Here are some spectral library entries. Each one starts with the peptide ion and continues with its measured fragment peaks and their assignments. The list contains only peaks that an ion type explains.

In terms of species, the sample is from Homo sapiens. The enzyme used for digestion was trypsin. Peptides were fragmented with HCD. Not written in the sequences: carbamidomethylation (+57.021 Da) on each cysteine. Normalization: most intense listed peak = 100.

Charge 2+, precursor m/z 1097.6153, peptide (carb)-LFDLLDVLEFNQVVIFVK
419.192;100 [b3],
532.277;85 [b4],
157.097;51 [b1],
1335.759;41 [y11],
393.249;38 [y3],
645.360;34 [b5],
376.186;33 [internal FDL],
129.102;32 [a1],
1222.684;29 [y10],
506.336;26 [y4],
1093.637;23 [y9],
1549.868;22 [y13],
147.113;22 [y1],
120.081;19 [imm. F],
760.389;19 [b6],
605.400;16 [y5],
859.450;15 [b7],
246.181;15 [y2],
946.555;13 [y8],
504.282;13 [a4],
304.164;13 [b2],
457.228;13 [internal DLLD],
130.086;12 [y1-17],
263.103;12 [internal FD],
1662.921;11 [y14],
342.202;10 [internal DLL],
229.118;10 [internal DL],
972.525;5 [b8],
489.269;4 [internal FDLL],
360.227;4 [internal VIF],
261.159;4 [internal IF],
201.123;4 [internal DL-28],
243.106;3 [internal NQ],
328.189;3 [internal LDV]
ID confidence: 0.99

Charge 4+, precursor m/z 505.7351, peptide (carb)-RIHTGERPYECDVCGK
501.483;100 [p-17^4],
501.731;80 [p-17^4 13C],
501.232;76 [p-18^4],
735.316;34 [y12^2],
770.839;31 [b12-17^2],
450.259;30 [b3],
364.167;29 [y3],
779.350;25 [b12^2],
463.235;13 [y4],
225.632;12 [b3^2],
147.113;11 [y1],
738.298;11 [y6],
578.266;10 [y5],
520.236;10 [b12^3 13C],
313.198;9 [b2],
770.343;9 [b12-18^2],
519.902;8 [b12^3],
204.134;7 [y2],
186.123;7 [y2-18]
ID confidence: 0.99

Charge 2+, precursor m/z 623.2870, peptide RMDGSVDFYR
175.119;100 [y1],
136.076;88 [imm. Y],
761.323;82 [b7],
485.251;74 [y3],
120.081;61 [imm. F],
403.175;36 [b3],
744.296;31 [b7-17],
843.397;30 [y7],
614.773;27 [p-17^2],
158.092;27 [y1-17],
112.087;21 [imm. R-17],
321.155;19 [y2-17],
646.303;16 [b6],
157.109;14 [y1-18],
908.382;14 [b8],
1089.467;11 [y9],
386.148;9 [b3-17],
338.181;7 [y2]
ID confidence: 0.99